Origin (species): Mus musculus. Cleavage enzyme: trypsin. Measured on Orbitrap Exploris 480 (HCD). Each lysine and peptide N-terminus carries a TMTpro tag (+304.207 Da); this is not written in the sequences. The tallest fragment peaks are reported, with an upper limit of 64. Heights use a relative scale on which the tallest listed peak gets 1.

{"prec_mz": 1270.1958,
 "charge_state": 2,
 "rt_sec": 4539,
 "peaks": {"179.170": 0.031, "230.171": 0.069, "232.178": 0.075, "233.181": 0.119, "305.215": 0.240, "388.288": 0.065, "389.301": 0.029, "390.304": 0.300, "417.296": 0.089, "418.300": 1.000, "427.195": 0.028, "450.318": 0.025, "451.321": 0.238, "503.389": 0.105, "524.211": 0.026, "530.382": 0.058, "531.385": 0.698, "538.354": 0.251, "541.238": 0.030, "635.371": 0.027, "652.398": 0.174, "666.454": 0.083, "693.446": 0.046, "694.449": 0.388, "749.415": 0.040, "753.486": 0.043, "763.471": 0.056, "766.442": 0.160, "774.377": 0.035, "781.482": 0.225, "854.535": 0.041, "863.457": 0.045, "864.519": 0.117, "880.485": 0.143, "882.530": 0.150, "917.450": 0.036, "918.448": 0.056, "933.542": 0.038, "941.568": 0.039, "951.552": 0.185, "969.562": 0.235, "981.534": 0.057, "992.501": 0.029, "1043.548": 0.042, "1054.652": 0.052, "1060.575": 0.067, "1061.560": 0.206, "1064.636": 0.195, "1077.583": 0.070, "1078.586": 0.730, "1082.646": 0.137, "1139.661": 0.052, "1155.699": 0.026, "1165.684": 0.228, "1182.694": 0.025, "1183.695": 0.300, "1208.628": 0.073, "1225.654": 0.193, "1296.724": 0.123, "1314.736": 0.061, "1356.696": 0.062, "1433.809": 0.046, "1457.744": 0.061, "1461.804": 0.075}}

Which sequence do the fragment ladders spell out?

In neutral form, the 2+ precursor at m/z 1270.1958 has a mass of 2538.377 Da.

y-ion series, C-terminus onward, starting at 19.018 (water plus a proton):
y1 451.321: +432.303 = K(+304.21)
y2 538.354: +87.033 = S
y3 652.398: +114.044 = N
y4 766.442: +114.044 = N
y5 880.485: +114.043 = N
y6 981.534: +101.049 = T
y7 1078.586: +97.052 = P
y8 1225.654: +147.068 = F
y9 1356.696: +131.042 = M
y10 1457.744: +101.048 = T
Step from the final y ion to the whole peptide (MH+): 1081.64 = a gap, left open

b series | from N-terminus | start H+ (1.007):
b1 418.300: +417.293 = L/I with the terminal +304.21
b2 531.385: +113.085 = L/I
b3 694.449: +163.064 = Y
b4 781.482: +87.033 = S
b5 882.530: +101.048 = T
b6 969.562: +87.032 = S
b7 1082.646: +113.084 = L/I
b8 1183.695: +101.049 = T
b9 1314.736: +131.041 = M
b10 1461.804: +147.068 = F

The matched sequence, LIYSTSLTMFPTNNNSK, has a theoretical mass of 2538.365 Da. The ladders do not distinguish L from I.

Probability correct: 99%
Assignments: cleaved tag 305.215, a1 390.304, b1 418.300, int. PTNN 427.195, y1 451.321, a2 503.389, b2 531.385, y2 538.354, int. PTNNN 541.238, y3-NH3 635.371, y3 652.398, a3 666.454, b3 694.449, y4-NH3 749.415, a4 753.486, b4-H2O 763.471, y4 766.442, b4 781.482, a5 854.535, y5-NH3 863.457, b5-H2O 864.519, y5 880.485, b5 882.530, a6 941.568, b6-H2O 951.552, b6 969.562, y6 981.534, a7 1054.652, y7-H2O 1060.575, b7-H2O 1064.636, y7 1078.586, b7 1082.646, a8 1155.699, b8-H2O 1165.684, b8 1183.695, y8-NH3 1208.628, y8 1225.654, b9-H2O 1296.724, b9 1314.736, y9 1356.696, a10 1433.809, y10 1457.744, b10 1461.804